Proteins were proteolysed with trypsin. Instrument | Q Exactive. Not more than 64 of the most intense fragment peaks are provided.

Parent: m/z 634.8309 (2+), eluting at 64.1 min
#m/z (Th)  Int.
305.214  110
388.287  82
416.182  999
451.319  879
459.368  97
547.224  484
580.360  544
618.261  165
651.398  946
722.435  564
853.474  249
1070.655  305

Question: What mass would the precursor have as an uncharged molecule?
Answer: Subtract 1.00728 from the m/z and multiply the result by 2: 1267.647 Da.

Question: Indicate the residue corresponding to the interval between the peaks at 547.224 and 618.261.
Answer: Observed difference: 71.037. Matching residue: alanine (A). Residue mass: 71.037.

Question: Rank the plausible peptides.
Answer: [+42.0106]-MIEMAAEK[+304.2071]
Certainty: 99%

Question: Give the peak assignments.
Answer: y1 451.319 | y2 580.360 | y3 651.398 | y4 722.435 | y5 853.474 | b3 416.182 | b4 547.224 | b5 618.261 | cleaved tag 305.214